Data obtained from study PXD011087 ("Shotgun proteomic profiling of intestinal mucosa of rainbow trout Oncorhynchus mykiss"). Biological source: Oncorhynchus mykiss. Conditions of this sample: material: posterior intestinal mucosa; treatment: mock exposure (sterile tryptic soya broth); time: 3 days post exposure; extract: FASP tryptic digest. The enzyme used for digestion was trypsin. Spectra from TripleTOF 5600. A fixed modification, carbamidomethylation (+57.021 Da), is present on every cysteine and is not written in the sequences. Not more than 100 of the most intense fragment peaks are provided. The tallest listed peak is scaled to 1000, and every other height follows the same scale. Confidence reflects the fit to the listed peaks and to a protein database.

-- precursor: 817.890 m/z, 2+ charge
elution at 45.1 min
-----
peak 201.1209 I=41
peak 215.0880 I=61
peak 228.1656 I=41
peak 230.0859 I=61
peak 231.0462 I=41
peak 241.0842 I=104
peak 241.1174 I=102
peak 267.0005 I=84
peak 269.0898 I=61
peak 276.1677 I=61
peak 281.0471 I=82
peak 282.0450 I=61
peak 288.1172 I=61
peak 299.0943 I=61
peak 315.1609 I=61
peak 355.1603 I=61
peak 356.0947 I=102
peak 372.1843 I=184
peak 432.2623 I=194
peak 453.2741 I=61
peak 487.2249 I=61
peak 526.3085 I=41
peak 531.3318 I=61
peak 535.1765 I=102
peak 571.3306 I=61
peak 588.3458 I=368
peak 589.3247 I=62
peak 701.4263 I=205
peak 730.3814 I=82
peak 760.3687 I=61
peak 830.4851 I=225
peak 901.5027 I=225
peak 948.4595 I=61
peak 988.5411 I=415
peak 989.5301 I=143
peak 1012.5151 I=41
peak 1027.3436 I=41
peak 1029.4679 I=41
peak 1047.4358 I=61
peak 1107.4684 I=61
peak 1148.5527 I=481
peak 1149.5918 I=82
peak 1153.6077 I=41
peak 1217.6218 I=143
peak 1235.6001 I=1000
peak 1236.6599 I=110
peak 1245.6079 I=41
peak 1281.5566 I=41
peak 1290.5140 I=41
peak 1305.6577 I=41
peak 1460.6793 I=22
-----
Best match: GDGGISCSAEIGVGVTR (prob. 99%)
Modifications: only the fixed ones; Molecular formula: C65H111N21O26S; Share of listed intensity explained: 58%; Backbone bonds with an ion: 11 of 16
Identified fragments: b4-18 at 269.09, y2 at 276.17, internal SAE at 288.12, y4 at 432.26, y5 at 531.33, y6-17 at 571.33, y6 at 588.35, y7 at 701.43, y8 at 830.49, y9 at 901.50, y10 at 988.54, b11 at 1047.44, y11 at 1148.55, y12 at 1235.60, b16 at 1460.68